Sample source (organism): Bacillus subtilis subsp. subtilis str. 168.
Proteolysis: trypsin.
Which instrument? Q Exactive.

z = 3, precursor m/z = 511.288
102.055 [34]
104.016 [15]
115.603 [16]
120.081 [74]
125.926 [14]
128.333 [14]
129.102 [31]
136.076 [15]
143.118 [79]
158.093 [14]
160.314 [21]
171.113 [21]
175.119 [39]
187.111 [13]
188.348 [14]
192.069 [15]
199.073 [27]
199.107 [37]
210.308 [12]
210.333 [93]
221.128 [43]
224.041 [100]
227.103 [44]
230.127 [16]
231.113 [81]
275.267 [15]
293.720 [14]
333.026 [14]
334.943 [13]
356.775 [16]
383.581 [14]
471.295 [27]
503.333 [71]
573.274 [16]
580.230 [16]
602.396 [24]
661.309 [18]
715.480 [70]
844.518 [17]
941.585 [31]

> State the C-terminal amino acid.
That is arginine (R).

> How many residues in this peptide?
A total of 13 residues.

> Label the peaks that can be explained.
175.119: y1+ +R
503.333: y4+ +SLK
602.396: y5+ +V
715.480: y6+ +L
844.518: y7+ +E
941.585: y8+ +P
471.295: y8++
158.093: y1-NH3+
573.274: b5-H2O+
102.055: Imm-E
120.081: Imm-F

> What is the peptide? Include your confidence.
{"QFESVPELVSLKR": "confident, 99%"}

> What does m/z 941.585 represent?
m/z 941.585 is identified as y8+, representing the last 8 residues (PELVSLKR), charge 1+.

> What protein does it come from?
Surfactin synthase subunit 1 (srfAA, P27206), residues 202 to 214.

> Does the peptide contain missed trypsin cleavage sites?
Yes; the enzyme missed 1, after K12.